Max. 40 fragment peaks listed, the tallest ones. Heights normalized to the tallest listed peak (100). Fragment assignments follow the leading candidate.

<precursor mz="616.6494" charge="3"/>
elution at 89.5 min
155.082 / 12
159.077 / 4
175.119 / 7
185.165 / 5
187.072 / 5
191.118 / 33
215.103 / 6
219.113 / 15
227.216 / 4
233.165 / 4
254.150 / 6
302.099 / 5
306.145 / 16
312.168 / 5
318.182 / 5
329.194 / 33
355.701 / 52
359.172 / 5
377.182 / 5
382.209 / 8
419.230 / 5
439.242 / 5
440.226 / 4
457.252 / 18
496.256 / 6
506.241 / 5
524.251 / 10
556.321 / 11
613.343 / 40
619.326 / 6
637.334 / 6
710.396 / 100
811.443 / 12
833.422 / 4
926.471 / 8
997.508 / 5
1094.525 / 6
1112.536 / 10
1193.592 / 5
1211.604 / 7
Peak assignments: 710.396 [y7]; 355.701 [y7++]; 613.343 [y6]; 329.194 [y3]; 191.118 [a2]; 457.252 [y4]; 306.145 [int. FTG]; 219.113 [b2]; 155.082 [int. PG]; 811.443 [y8]; 556.321 [y5]; 1112.536 [y11]; 524.251 [b5]; 382.209 [int. PGVQ]; 926.471 [y9]; 175.119 [y1]; 1211.604 [y12]; 619.326 [b6-H2O]; 1094.525 [y11-H2O]; 637.334 [b6]; 215.103 [int. VD]; 496.256 [a5]; 254.150 [int. PGV]; 506.241 [b5-H2O]; 997.508 [y10]; 419.230 [int. TGFI]; 439.242 [y4-H2O]; 377.182 [b4]; 318.182 [int. GFI]; 302.099 [int. DAD]; 187.072 [int. DA]; 312.168 [y3-NH3]; 359.172 [b4-H2O]; 1193.592 [y12-H2O]; 159.077 [int. TG]; 833.422 [b8-H2O]; 440.226 [y4-NH3]
Possible identities:
1) AFTGFIVDADTPGVQPGR: 0.99
Chemical formula: C83H126N22O26
Theoretical neutral mass: 1846.9214 Da
Precursor error: +2.7 ppm
Intensity explained: 97%
Cleavages seen: 14 of 17
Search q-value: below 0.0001
Protein's organism: Danio rerio
Measured neutral mass: 1846.926 Da

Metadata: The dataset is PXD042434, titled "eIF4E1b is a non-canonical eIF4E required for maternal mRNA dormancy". Organism: Danio rerio. The proteins underwent trypsin digestion. These are HCD spectra.